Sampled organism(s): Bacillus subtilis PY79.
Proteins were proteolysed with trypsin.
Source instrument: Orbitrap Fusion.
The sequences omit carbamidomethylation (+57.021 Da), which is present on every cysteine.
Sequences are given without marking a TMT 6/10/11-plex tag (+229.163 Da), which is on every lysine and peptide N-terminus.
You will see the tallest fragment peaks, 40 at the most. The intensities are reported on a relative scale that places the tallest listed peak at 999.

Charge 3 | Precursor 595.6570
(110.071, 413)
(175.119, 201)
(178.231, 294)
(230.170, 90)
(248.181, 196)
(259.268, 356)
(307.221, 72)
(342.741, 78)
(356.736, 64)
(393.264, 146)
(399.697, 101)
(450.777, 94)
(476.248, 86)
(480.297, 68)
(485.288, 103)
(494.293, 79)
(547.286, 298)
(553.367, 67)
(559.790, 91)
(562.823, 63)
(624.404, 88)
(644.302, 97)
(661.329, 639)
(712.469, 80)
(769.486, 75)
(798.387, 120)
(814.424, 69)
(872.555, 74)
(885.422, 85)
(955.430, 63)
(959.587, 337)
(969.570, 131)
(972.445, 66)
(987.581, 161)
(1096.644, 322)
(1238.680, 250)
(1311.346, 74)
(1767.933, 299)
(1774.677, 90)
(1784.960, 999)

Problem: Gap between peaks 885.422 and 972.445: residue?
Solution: The peaks are 87.023 apart, matching serine (S) with residue mass 87.032.

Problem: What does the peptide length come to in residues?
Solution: A total of 15 residues.

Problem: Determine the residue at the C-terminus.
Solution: R (arginine).

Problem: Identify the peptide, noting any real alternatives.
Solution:
1. RALAATSSHNATAER (99%)

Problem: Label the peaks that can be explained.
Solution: {"110.071": "immonium H", "175.119": "y1", "230.170": "whole tag", "356.736": "b5++", "399.697": "y7++", "450.777": "b7++", "476.248": "y4", "485.288": "b8-H2O++", "494.293": "b8++", "547.286": "y5", "553.367": "b3-NH3", "562.823": "b9++", "624.404": "b4-NH3", "644.302": "y6-NH3", "661.329": "y6", "712.469": "b5", "798.387": "y7", "885.422": "y8", "955.430": "y9-NH3", "959.587": "a8", "969.570": "b8-H2O", "972.445": "y9", "987.581": "b8", "1238.680": "b10", "1784.960": "precursor"}

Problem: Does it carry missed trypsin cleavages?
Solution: missed=1; after R1.

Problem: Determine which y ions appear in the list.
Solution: y1, y4, y5, y6, y7, y8 and y9.

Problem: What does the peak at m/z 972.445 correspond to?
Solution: The ion observed at m/z 972.445 is y9. It represents the last 9 residues (SSHNATAER), charge 1+.